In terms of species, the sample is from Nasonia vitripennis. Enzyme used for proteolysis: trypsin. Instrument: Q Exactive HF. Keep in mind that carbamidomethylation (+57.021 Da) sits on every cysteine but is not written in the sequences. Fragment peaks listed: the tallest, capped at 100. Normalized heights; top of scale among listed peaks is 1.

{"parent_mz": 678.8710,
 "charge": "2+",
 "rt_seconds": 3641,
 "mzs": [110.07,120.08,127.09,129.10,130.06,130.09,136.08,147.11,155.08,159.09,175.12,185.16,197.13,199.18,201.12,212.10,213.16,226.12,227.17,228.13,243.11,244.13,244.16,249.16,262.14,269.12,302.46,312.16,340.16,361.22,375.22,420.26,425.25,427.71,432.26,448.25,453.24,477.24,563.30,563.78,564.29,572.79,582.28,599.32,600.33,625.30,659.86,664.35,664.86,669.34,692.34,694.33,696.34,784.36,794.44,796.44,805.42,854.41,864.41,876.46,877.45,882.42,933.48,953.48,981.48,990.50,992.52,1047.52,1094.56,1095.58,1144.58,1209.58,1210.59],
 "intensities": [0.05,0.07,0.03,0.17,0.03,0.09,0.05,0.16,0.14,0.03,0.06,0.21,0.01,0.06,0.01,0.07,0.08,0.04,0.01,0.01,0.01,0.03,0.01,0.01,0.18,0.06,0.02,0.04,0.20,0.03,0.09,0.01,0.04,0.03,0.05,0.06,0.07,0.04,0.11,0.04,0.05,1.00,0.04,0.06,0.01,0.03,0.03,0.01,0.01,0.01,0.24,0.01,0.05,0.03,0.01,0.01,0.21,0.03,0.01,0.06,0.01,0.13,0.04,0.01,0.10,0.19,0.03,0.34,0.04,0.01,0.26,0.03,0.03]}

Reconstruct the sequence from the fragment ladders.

The 2+ precursor ion, m/z 678.8710, has neutral mass 1355.727 Da.

Take water plus a proton (19.018) as the start and read the y series from the C-terminus:
y1 175.12: +156.10 = R
y3 361.22: +186.10 = a gap consistent with S + V
y4 432.26: +71.04 = A
y5 563.30: +131.04 = M
y6 692.34: +129.04 = E
y7 805.42: +113.08 = L/I
y8 876.46: +71.04 = A
y9 933.48: +57.02 = G
y10 990.50: +57.02 = G
y11 1047.52: +57.02 = G
y12 1144.58: +97.06 = P
From the last y ion up to MH+: 212.15 = a gap consistent with L/I + V

b series read N-terminus first; origin at a proton (1.007):
b2 213.16: +212.15 = a gap consistent with L/I + V
b? 794.44: +581.28 = a gap of unknown composition
b? 1095.58: +301.14 = a gap of unknown composition
Gap from the last b ion to MH+ - H2O: 243.14 = a gap consistent with R + S

Across the two ladders, b 1095.58 to the complement of y 361.22: 99.06 = V
Across the two ladders, b 1095.58 to the complement of y 175.12: 87.04 = S

Sequence with mass gaps: [212.15]PGGGALEMAVSR. Read L as L or I.

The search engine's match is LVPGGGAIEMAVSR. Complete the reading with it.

Gap 212.15 -> LV (212.152)
Total: 1355.723 Da calculated, 1355.727 Da from the precursor.

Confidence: almost certain, 99%
Annotation: 572.79 is y12++ | 1047.52 is y11+ | 1144.58 is y12+ | 692.34 is y6+ | 185.16 is a2+ | 805.42 is y7+ | 340.16 is int(PGGGA) | 990.50 is y10+ | 155.08 is int(PG) | 563.30 is y5+ | 213.16 is b2+ | 453.24 is int(PGGGAI) | 212.10 is int(PGG) | 269.12 is int(PGGG) | 876.46 is y8+ | 175.12 is y1+ | 432.26 is y4+ | 933.48 is y9+ | 563.78 is y12-H2O++ | 127.09 is int(PG-CO) | 361.22 is y3+ | 243.11 is int(GGGA) | 794.44 is b9+ | 1095.58 is b12+ | 197.13 is int(VP)